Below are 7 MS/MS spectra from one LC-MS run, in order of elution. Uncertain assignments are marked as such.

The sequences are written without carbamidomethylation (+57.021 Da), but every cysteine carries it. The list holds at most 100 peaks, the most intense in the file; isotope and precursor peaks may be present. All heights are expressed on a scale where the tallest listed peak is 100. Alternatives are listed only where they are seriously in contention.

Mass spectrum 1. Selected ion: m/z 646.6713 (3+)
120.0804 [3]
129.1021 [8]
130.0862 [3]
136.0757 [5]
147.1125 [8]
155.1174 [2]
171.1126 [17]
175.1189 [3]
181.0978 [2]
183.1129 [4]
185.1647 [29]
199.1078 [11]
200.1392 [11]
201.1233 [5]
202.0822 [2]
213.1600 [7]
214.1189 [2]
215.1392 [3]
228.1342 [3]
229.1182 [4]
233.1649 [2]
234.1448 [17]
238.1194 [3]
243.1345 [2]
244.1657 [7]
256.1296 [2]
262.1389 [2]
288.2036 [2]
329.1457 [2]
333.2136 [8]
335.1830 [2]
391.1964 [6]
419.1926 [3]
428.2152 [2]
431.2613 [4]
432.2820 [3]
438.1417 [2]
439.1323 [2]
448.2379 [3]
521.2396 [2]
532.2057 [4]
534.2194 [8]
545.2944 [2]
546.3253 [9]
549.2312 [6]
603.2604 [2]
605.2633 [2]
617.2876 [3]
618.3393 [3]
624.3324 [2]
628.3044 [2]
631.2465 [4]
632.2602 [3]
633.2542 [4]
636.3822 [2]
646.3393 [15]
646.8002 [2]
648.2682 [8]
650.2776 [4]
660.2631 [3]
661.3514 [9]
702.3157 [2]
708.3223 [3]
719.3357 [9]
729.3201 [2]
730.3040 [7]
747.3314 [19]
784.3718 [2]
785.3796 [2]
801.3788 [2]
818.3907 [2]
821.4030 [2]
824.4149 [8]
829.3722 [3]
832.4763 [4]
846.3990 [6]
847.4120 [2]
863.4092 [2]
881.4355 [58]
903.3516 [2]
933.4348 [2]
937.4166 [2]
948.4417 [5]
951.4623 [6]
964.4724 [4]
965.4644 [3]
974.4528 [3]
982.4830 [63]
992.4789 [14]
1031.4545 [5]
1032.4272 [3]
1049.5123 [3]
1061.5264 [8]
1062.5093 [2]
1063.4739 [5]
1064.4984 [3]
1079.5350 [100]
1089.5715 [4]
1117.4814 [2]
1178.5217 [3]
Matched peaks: no ion series assigned
Likeliest peptide: no peptide assigned
Precursor neutral mass: 1936.992 Da
Seems to contain ions of: VLPTGYDNVVSK (2+, m/z 646.35): y1 147.1125, b2 213.1600, y2 234.1448, y3 333.2136, y4 432.2820, y5 546.3253, y6 661.3514, y7 824.4149, y8 881.4355, y9 982.4830, y10 1079.5350

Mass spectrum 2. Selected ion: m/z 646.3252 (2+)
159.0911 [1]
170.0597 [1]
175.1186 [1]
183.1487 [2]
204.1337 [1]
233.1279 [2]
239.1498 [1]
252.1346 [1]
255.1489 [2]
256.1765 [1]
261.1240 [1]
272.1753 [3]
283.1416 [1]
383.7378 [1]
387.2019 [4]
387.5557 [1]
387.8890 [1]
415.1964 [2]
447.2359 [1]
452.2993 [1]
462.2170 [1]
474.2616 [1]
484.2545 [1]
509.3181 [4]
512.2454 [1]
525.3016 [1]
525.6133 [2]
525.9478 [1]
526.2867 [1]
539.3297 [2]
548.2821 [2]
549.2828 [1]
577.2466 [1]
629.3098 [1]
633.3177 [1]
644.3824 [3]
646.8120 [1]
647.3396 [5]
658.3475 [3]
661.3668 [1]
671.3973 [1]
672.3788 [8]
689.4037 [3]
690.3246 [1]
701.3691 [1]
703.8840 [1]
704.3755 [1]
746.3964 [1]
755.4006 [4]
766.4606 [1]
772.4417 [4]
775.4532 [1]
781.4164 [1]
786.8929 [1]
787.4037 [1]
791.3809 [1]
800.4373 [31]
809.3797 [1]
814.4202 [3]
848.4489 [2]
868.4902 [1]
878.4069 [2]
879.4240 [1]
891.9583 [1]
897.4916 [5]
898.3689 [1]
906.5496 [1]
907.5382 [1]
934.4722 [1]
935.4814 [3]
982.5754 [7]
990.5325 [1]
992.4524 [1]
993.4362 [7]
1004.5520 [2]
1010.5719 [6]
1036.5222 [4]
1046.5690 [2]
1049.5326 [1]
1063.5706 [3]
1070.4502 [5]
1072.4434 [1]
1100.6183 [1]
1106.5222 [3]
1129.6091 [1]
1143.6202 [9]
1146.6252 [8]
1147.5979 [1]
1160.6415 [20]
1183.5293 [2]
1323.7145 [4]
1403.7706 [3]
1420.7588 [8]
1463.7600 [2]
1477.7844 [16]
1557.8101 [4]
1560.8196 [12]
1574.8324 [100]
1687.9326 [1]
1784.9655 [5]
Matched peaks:
204.1337	y2
447.2359	y4
548.2821	y5
661.3668	y6
934.4722	y8
159.0911	imm(W)
549.2828	y5 M+1
Likeliest peptide: AGQTCLITGWGK
P(correct): 55%
Precursor neutral mass: 1290.636 Da

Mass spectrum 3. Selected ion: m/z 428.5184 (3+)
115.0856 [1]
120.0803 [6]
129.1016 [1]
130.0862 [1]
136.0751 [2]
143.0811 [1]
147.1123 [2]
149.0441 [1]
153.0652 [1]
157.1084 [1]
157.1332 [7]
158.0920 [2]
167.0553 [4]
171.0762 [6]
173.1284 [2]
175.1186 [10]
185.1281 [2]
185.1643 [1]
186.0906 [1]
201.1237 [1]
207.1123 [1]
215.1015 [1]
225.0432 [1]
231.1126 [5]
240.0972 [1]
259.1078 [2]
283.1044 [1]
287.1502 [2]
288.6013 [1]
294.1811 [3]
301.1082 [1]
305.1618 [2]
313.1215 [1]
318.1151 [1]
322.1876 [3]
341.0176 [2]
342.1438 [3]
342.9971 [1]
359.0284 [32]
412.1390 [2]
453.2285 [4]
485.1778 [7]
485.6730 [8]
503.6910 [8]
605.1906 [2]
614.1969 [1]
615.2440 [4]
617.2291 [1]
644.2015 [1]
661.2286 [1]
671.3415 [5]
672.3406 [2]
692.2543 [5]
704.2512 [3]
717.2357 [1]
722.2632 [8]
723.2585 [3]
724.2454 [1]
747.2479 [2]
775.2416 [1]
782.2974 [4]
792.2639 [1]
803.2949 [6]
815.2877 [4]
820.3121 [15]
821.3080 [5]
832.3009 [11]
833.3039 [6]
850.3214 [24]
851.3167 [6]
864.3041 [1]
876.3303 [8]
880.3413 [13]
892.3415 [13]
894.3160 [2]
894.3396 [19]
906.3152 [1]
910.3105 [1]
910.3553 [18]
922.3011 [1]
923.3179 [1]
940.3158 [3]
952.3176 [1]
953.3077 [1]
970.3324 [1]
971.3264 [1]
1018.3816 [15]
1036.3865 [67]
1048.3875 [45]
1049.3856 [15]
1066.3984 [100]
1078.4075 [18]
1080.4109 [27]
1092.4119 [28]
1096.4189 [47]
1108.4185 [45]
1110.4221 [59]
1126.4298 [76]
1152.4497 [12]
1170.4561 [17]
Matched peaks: no ion series assigned
Likeliest peptide: no confident match
Precursor neutral mass: 1282.533 Da

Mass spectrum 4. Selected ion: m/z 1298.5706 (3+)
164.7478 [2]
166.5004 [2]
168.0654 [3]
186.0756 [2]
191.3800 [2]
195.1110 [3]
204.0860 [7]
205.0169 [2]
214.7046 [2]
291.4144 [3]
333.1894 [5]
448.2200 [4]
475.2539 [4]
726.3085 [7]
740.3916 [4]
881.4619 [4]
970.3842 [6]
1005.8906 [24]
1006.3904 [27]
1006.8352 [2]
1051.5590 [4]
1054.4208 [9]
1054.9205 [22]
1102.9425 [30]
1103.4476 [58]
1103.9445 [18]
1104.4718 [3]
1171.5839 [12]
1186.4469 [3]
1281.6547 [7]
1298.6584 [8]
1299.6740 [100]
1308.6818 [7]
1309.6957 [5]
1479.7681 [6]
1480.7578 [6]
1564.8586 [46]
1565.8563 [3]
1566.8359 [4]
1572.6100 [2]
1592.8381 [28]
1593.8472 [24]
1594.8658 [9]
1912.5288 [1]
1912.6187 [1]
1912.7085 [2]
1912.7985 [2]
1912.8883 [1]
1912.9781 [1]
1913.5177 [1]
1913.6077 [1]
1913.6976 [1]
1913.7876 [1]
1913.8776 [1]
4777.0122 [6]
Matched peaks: no ion series assigned
Likeliest peptide: unknown
Precursor neutral mass: 3892.690 Da

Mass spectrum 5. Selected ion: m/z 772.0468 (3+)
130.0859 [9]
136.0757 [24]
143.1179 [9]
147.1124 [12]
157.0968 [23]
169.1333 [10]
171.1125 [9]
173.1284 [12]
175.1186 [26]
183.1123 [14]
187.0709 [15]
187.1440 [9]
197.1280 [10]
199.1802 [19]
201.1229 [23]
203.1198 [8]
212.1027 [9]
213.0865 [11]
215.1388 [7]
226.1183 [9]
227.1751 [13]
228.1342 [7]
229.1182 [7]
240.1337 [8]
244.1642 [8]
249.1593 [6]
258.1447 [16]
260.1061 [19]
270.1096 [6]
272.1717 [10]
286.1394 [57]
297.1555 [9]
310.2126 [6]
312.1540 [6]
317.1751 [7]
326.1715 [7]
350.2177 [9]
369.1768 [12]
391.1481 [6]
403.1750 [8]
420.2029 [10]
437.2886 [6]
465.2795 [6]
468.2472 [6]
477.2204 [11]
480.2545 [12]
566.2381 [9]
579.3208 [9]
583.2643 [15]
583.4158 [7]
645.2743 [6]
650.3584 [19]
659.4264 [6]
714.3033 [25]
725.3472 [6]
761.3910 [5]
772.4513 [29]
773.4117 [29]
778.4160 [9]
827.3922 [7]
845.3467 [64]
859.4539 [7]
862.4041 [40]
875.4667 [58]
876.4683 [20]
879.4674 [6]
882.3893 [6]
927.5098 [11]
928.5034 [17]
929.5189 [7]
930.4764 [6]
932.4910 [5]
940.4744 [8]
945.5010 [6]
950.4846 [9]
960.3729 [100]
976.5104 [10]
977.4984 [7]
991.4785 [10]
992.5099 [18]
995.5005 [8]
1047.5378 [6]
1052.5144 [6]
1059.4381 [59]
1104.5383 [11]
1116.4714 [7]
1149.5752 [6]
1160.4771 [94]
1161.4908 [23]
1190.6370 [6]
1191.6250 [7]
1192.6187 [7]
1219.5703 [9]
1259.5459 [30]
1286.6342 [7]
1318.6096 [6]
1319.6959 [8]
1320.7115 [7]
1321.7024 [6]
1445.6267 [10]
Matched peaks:
175.1186	y1
480.2545	y4
579.3208	y5
650.3584	y6
778.4160	y7
875.4667	y8
976.5104	y9
1190.6370	y11
1319.6959	y12
260.1061	b2
391.1481	b3
317.1751	y6-NH3++
761.3910	y7-NH3
136.0757	imm(Y)
876.4683	y8 M+1
Likeliest peptide: VCMVDDFKETLTPQAVAYAR
P(correct): 99%
PTMs: only the fixed ones | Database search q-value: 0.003 | Precursor neutral mass: 2313.119 Da
Probable co-eluting peptide: VGEVTVDMMYGGMR (2+, m/z 772.85): b2 157.0968, b3 286.1394, y4 420.2029, y5 583.2643, y6 714.3033, y7 845.3467, y8 960.3729, y9 1059.4381, y10 1160.4771, y11 1259.5459

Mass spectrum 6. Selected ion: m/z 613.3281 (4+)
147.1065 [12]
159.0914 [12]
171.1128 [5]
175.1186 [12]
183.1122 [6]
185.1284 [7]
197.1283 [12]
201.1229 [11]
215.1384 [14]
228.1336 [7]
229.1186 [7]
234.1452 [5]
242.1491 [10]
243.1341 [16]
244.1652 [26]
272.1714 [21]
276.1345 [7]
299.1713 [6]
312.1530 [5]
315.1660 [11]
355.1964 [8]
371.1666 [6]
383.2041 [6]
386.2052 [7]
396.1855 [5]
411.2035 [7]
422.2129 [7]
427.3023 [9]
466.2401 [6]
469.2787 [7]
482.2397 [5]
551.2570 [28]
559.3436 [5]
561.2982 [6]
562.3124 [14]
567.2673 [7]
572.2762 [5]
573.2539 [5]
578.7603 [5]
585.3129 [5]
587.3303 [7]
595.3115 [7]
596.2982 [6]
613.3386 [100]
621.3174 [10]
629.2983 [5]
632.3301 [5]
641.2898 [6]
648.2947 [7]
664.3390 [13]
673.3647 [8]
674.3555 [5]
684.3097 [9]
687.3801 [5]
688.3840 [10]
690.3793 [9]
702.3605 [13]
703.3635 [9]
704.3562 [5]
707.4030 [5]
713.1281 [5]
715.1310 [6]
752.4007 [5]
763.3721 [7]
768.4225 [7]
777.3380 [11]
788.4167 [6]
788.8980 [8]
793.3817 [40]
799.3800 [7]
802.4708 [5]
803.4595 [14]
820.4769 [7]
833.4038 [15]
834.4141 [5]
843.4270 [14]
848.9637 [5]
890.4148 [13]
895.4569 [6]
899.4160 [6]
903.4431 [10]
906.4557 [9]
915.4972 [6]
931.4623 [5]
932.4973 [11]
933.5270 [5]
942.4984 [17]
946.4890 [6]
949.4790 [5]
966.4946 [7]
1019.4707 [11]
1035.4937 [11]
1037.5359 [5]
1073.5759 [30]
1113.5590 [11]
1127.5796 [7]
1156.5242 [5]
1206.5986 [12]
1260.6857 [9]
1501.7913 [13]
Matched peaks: no ion series assigned
Likeliest peptide: no reliable match
Precursor neutral mass: 2449.283 Da

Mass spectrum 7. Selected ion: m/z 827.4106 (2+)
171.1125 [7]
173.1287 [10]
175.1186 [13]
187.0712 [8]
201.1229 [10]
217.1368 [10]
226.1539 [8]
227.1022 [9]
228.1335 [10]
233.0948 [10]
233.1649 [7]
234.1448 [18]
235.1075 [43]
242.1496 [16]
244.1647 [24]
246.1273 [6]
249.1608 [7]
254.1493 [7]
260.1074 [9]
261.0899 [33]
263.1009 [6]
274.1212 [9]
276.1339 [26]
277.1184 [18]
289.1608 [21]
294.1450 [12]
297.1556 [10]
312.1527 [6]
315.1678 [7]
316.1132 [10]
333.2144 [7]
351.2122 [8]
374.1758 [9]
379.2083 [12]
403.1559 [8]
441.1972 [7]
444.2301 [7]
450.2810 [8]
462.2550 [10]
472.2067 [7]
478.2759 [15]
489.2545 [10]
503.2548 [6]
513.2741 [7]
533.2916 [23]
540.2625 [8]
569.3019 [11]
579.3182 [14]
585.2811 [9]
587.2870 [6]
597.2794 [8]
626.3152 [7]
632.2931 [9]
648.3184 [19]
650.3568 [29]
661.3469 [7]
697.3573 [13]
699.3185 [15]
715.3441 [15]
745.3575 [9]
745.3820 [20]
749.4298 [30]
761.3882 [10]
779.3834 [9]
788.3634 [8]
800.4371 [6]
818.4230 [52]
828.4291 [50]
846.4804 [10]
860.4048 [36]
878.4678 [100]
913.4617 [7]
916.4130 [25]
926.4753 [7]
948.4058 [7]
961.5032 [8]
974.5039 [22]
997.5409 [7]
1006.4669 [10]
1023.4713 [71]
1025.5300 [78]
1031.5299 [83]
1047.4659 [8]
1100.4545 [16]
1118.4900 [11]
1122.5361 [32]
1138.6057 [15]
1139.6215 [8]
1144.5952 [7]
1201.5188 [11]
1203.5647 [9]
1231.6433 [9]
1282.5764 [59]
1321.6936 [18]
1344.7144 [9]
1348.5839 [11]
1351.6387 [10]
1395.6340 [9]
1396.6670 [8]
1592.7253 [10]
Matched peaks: no ion series assigned
Likeliest peptide: none found
Precursor neutral mass: 1652.807 Da
Seems to contain ions of: MEICVYDLEVDNR (2+, m/z 828.38): y1 175.1186, b2 261.0899, y2 289.1608, b3 374.1758, y4 503.2548, y6 745.3820, y7 860.4048, y8 1023.4713, y9 1122.5361, y10 1282.5764

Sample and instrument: Experimental condition: organism: Cuerna striata; material: spermatostyles (pooled from several males); extract: SDS-PAGE gel slice, in-gel tryptic digest; fraction: gel slice 2. Proteins were subjected to digestion with trypsin. Instrument = Orbitrap Fusion Lumos.